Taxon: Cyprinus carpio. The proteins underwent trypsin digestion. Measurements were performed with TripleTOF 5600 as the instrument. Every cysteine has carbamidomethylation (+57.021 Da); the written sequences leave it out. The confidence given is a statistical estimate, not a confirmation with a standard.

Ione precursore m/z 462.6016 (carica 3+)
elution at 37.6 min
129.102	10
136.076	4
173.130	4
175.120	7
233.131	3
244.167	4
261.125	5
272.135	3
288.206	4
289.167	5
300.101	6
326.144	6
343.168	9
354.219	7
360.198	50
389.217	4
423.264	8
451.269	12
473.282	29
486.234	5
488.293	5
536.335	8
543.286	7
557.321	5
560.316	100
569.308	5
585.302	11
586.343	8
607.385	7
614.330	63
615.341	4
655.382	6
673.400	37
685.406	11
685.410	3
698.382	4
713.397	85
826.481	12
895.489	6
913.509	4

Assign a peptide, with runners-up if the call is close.
KPGAPYVLSLANR
Estimated probability: 0.85
Alternatives: KPGAPYVLSIANR (0.15)
Leucine and isoleucine cannot be told apart here.

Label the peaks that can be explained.
imm. Y 136.076
y1 175.120
internal-PY-CO 233.131
internal-PY 261.125
y2-NH3 272.135
y2 289.167
y3-NH3 343.168
b4 354.219
y3 360.198
b5 451.269
y4 473.282
internal-PGAPY 486.234
y5-NH3 543.286
y5 560.316
internal-PGAPYV 585.302
b6 614.330
y6-H2O 655.382
y6 673.400
a7 685.406
b7 713.397
b8 826.481
b9-H2O 895.489
b9 913.509

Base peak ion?
m/z 560.316, ion y5, the last 5 residues (SLANR), charge 1+.

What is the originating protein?
Serpin B6 (A0A8C1Q350), residues 200 to 212 (other genes whose proteins hold it: 60).

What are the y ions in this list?
y1, y2, y3, y4, y5 and y6.

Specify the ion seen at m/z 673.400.
m/z 673.400, ion y6, the last 6 residues (LSLANR), charge 1+.